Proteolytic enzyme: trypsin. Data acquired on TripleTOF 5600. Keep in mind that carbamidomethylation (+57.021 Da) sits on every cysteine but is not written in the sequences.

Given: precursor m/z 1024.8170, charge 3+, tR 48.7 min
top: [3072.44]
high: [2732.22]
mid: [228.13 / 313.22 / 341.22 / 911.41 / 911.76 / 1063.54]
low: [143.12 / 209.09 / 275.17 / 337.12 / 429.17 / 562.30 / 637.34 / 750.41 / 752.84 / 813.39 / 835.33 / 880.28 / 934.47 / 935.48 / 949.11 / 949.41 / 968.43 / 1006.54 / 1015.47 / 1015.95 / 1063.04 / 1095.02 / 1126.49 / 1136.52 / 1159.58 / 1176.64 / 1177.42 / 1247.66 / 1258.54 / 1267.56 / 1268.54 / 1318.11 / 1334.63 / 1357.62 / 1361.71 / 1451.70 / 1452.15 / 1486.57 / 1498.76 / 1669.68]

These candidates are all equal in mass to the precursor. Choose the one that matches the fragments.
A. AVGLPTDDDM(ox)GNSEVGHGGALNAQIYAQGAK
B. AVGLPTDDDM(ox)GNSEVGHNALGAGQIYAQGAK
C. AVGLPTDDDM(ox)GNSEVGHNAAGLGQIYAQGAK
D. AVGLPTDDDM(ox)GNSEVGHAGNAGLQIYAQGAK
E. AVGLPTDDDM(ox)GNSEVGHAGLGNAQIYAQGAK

AVGLPTDDDM(ox)GNSEVGHNALGAGQIYAQGAK, candidate B.

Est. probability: 0.99
Fragment ions:
275.17  y3
637.34  y6
750.41  y7
935.48  y9
1006.54  y10
1063.54  y11
1176.64  y12
1247.66  y13
1361.71  y14
1498.76  y15
1095.02  y22 2+
1267.56  y25 2+
1318.11  y26 2+
2732.22  y27
228.13  b3
341.22  b4
1258.54  y25-H2O 2+
1357.62  y27-H2O 2+
143.12  a2
313.22  a4
3072.44  precursor